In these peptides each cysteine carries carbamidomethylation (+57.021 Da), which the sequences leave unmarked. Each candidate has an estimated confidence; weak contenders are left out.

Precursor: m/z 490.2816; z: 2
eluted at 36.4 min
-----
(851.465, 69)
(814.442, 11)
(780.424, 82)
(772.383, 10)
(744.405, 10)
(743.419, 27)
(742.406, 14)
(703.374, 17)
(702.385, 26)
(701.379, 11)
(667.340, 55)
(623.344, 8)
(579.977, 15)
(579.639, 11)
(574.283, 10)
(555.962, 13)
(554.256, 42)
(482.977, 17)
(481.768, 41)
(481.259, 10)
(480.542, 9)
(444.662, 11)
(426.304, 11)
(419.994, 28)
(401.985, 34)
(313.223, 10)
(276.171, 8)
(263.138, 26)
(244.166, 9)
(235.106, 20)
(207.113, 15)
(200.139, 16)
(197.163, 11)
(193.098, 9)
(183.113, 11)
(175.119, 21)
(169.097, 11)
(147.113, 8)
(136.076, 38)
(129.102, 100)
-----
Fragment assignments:
y1 +R 175.119
y4 +TYD 554.256
y5 +I 667.340
y6 +L 780.424
y7 +A 851.465
b2 +KA 200.139
b3 +L 313.223
b4 +I 426.304
b2-NH3 183.113
precursor-NH3++ 481.768
immonium Y 136.076
Leading candidate: KALITYDR
Confidence: 0.99
PTMs: none; Formula: C44H74N12O13; Matched intensity: 44%; Bond coverage: 5 of 7; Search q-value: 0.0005; Taxon: Schizosaccharomyces pombe; Order not fixed by the main ion series: T5-D7

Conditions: Sample origin: Schizosaccharomyces pombe. Experimental condition: strain: h- cwf28-TAP::KanMX4; genotype: Cwf28 C-terminally TAP-tagged; material: tandem affinity purification eluate from cells; treatment: bait: Cwf28-TAP; medium: YE + 5S, 32 °C; extract: tandem affinity purification, tryptic digest. The digest was prepared with trypsin. Note that the data were acquired on LTQ Orbitrap Elite with HCD fragmentation.